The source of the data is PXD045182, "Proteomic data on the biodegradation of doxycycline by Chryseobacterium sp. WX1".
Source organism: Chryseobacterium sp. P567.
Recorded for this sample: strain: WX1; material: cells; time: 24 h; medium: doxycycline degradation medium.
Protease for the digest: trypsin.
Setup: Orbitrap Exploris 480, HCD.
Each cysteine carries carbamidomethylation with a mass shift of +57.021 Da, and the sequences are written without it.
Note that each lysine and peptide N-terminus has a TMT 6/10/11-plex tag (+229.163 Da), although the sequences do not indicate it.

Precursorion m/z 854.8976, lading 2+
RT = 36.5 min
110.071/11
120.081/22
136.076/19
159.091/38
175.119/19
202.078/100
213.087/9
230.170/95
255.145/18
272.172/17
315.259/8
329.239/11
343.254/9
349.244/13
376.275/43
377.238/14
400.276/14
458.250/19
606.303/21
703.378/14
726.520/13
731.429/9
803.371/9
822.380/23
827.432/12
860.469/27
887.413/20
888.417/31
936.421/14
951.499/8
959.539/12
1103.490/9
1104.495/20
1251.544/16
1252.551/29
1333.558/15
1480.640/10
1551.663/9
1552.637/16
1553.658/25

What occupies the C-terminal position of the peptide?
Arginine, symbol R.

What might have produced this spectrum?
  FGGDTDNWEWPR (almost certain)

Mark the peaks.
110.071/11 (unknown)
120.081/22 (F immonium)
136.076/19 (unknown)
159.091/38 (W immonium)
175.119/19 (y1)
202.078/100 (unknown)
213.087/9 (unknown)
230.170/95 (tag ion)
255.145/18 (y2-17)
272.172/17 (y2)
315.259/8 (unknown)
329.239/11 (unknown)
343.254/9 (unknown)
349.244/13 (a1)
376.275/43 (unknown)
377.238/14 (b1)
400.276/14 (unknown)
458.250/19 (y3)
606.303/21 (b4)
703.378/14 (unknown)
726.520/13 (unknown)
731.429/9 (unknown)
803.371/9 (unknown)
822.380/23 (b6)
827.432/12 (unknown)
860.469/27 (unknown)
887.413/20 (y6)
888.417/31 (unknown)
936.421/14 (b7)
951.499/8 (unknown)
959.539/12 (unknown)
1103.490/9 (y8)
1104.495/20 (b8-18)
1251.544/16 (b9)
1252.551/29 (unknown)
1333.558/15 (unknown)
1480.640/10 (unknown)
1551.663/9 (unknown)
1552.637/16 (unknown)
1553.658/25 (unknown)

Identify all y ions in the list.
y1, y2, y3, y6 and y8.

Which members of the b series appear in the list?
b1, b4, b6, b7 and b9.